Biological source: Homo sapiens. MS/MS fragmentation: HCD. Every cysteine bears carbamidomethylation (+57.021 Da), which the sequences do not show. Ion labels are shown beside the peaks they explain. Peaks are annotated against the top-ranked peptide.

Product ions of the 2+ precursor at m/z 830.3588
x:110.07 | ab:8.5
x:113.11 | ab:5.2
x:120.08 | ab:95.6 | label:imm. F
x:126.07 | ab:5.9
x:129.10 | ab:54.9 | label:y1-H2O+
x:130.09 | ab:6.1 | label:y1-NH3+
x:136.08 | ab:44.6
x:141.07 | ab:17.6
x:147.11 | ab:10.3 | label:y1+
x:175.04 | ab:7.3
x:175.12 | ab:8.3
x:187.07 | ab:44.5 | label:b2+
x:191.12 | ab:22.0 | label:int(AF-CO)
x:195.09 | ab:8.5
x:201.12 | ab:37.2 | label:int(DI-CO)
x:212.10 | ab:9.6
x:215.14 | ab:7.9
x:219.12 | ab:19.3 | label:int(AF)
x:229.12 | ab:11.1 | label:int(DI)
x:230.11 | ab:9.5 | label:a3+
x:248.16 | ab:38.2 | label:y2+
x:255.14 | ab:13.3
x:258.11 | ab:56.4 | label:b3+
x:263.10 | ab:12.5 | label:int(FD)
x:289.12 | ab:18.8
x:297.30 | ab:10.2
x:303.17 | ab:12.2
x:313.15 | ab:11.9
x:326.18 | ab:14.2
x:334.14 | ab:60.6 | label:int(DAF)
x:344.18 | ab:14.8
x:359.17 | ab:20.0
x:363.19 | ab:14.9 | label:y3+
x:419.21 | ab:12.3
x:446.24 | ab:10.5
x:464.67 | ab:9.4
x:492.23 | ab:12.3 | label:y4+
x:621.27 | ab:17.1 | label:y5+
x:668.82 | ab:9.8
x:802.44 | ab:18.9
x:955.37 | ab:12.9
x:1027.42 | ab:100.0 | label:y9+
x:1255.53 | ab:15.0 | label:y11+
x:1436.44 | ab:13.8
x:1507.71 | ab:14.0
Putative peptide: ADAFDIGSFDEEDTK (99%)
Mods: none
Calculated monoisotopic mass: 1658.6948 Da
Precursor error: +5.0 ppm
Intensity explained: 65%